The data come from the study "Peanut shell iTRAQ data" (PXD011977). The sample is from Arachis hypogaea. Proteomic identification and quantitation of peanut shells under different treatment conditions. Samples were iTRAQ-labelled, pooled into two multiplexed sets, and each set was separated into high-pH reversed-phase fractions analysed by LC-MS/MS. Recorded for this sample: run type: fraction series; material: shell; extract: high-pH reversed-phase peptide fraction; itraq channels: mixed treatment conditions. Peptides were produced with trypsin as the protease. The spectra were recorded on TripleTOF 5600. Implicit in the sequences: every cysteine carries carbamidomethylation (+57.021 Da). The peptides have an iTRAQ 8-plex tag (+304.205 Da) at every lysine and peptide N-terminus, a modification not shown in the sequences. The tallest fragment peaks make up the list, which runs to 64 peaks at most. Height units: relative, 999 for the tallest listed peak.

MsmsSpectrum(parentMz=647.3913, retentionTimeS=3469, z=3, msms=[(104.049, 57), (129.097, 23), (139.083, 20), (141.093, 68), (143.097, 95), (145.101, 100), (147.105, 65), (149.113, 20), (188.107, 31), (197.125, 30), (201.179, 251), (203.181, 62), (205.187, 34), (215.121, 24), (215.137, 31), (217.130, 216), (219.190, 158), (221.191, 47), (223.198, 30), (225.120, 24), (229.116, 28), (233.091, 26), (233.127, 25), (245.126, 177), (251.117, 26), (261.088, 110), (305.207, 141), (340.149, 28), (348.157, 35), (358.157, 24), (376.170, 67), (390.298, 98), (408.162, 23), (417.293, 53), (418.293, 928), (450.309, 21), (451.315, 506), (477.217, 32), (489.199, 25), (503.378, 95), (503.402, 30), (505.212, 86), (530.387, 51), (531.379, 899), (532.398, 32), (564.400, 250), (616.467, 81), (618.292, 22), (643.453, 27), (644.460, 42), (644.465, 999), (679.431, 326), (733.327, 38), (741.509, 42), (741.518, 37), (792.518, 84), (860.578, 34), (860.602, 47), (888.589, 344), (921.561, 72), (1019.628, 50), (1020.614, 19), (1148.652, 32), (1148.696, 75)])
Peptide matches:
#1 LILPFMELDIK (0.99)
Elemental formula: C78[13C]14H154N18[15N]2O22S
Precursor mass error: -8.1 ppm
Protein: Isocitrate dehydrogenase [NADP] (Ahy_A07g032256, A0A444YCA5)
Organism: Arachis hypogaea
Neutral mass: 1939.152 Da
Residues whose order the peaks leave open: none
Interpreted peaks: 644.465 b3, 418.293 b1, 531.379 b2, 451.315 y1, 888.589 b5, 679.431 y3, 564.400 y2, 261.088 internal ME, 390.298 a1, 503.378 a2, 505.212 internal PFME, 792.518 y4, 616.467 a3, 921.561 y5, 376.170 internal PFM, 1019.628 b6, 733.327 internal PFMELD, 741.518 b4, 1148.652 b7, 489.199 internal MELD, 408.162 internal FME, 618.292 internal PFMEL